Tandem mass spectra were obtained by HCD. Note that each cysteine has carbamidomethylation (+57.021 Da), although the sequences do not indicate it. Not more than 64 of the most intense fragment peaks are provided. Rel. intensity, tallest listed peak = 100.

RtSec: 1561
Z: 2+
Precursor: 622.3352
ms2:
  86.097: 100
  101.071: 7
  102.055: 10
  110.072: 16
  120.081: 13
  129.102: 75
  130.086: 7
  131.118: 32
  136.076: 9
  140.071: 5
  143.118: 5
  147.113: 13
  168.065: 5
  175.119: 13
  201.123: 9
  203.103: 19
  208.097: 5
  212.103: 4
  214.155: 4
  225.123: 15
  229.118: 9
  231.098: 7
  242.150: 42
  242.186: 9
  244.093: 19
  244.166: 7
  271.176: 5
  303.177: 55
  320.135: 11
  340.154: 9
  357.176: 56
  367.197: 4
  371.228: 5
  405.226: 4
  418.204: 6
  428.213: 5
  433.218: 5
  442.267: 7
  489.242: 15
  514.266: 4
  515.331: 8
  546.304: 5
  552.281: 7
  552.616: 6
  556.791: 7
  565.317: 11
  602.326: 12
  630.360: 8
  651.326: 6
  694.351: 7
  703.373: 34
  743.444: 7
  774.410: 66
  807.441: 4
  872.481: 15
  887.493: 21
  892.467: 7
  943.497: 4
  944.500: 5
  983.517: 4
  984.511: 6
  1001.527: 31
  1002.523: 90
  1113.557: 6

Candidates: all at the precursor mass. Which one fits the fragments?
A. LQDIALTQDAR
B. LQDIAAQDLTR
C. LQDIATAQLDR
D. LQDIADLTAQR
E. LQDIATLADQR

E - LQDIATLADQR. Matched ions (b and y): 8 for A, 7 for B, 8 for C, 8 for D and 11 for E.

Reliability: almost certain
What each peak is: 86.10 imm(L/I) | 101.07 imm(Q) | 175.12 y1+ | 201.12 internal-DI-CO | 214.16 a2+ | 225.12 b2-NH3+ | 229.12 internal-DI | 242.15 b2+ | 244.09 internal-QD | 303.18 y2+ | 340.15 b3-NH3+ | 357.18 b3+ | 418.20 y3+ | 428.21 internal-QDIA | 489.24 y4+ | 556.79 y10-H2O++ | 602.33 y5+ | 703.37 y6+ | 774.41 y7+ | 887.49 y8+ | 984.51 y9-H2O+ | 1002.52 y9+ | 1113.56 y10-NH3+